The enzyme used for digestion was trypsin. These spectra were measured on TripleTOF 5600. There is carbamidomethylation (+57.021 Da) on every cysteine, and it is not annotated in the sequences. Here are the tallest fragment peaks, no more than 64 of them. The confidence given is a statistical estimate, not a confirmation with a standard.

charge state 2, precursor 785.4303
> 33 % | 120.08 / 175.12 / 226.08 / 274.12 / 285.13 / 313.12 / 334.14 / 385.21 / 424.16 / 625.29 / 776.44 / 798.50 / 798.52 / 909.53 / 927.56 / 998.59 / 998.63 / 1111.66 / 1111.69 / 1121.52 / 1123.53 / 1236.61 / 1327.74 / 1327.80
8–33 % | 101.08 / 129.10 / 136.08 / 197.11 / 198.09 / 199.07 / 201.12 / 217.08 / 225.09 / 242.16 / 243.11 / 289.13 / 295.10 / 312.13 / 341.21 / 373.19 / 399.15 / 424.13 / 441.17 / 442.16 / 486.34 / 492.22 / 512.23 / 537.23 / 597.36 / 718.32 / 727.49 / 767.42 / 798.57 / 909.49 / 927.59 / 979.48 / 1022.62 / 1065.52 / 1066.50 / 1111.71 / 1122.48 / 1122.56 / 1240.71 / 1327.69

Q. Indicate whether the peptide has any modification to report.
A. No, none.

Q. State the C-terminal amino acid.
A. Arginine [R].

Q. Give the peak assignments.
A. y1 (175.12); b2-NH3 (226.08); b2 (243.11); b3-H2O (312.13); b3-NH3 (313.12); b4-H2O (441.17); b4-NH3 (442.16); y4 (486.34); y5-NH3 (597.36); b6-H2O (625.29); y6 (727.49); precursor-H2O++ (776.44); y7 (798.52); y8 (927.56); y9 (998.59); b10-H2O (1066.50); y10 (1111.69); y11 (1240.71); y12 (1327.74)

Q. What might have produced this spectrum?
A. QNSELAEALQVLVR - high

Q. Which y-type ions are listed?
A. y1, y4, y6, y7, y8, y9, y10, y11 and y12.

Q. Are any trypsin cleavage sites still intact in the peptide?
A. Missed cleavages: none.